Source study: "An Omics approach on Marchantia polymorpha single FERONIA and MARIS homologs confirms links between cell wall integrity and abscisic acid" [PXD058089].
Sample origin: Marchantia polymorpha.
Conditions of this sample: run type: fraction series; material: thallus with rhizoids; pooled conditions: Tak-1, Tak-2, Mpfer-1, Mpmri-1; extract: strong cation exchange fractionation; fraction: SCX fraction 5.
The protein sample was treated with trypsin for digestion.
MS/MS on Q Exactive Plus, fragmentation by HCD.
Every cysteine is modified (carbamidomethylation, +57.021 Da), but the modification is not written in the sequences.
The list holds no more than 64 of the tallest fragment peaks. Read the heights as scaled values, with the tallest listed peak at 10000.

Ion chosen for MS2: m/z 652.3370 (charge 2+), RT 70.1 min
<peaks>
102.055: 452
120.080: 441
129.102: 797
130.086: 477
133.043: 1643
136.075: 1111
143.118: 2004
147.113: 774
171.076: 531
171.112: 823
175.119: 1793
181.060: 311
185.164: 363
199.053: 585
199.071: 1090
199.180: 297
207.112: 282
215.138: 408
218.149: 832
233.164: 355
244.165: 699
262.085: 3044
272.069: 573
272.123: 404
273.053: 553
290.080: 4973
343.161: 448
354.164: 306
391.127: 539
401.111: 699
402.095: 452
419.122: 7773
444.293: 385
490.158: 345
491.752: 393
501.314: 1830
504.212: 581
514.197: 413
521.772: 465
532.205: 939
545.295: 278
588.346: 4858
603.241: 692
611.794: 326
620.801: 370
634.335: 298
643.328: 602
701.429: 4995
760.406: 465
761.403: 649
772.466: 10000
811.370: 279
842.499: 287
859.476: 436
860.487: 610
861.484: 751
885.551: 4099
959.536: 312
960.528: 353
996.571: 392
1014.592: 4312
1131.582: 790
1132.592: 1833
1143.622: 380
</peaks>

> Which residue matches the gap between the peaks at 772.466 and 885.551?
The two peaks differ by 113.085; this matches leucine or isoleucine (L/I), residue mass 113.084.

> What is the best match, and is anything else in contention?
CEEIALSGGLVR
Match probability: 0.99
Runners-up: none close

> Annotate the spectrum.
- imm E, 102.055
- a(1), 133.043
- internal-GL-CO, 143.118
- internal-GL, 171.112
- y(1), 175.119
- a(2), 262.085
- b(2)-H2O, 272.069
- b(2), 290.080
- a(3), 391.127
- b(3)-H2O, 401.111
- b(3), 419.122
- y(4), 444.293
- y(5), 501.314
- a(4), 504.212
- b(4)-H2O, 514.197
- b(4), 532.205
- y(6), 588.346
- b(5), 603.241
- precursor-H2O(2+), 643.328
- y(7), 701.429
- y(8), 772.466
- y(9), 885.551
- y(10), 1014.592

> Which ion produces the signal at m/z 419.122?
The peak at m/z 419.122 comes from b(3), that is, the first 3 residues (CEE), charge 1+.

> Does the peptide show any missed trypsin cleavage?
Zero.

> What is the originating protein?
Ribosomal protein L13a (AXG93_406s1550, A0A176VC95), residues 43 to 54; number of other genes with the same peptide: 1.